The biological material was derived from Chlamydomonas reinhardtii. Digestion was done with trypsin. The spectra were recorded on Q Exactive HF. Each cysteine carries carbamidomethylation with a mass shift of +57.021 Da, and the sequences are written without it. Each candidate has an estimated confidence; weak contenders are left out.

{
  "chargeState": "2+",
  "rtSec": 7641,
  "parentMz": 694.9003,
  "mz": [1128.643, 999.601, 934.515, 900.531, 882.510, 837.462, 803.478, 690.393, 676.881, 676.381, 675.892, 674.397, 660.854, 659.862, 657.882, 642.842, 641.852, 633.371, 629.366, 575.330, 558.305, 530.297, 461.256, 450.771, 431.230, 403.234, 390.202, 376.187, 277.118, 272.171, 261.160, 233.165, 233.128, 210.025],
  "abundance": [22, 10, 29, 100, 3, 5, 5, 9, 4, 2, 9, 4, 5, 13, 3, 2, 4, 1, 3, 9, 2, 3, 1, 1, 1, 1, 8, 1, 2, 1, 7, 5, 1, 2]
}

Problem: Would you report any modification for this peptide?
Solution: No, nothing to report.

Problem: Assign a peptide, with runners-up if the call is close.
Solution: IFEVPLGYVVPR 99%

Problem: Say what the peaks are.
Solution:
900.531	y8
1128.643	y10
999.601	y9
690.393	y6
390.202	b3
261.160	b2
233.165	a2
803.478	y7
530.297	internal PLGYV
629.366	internal PLGYVV
277.118	internal FE
450.771	y8++
431.230	internal PLGY
272.171	y2
633.371	y5
376.187	internal FEV

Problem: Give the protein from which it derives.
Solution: Cytochrome c oxidase subunit (COX90, Q8LK22), residues 22 to 33.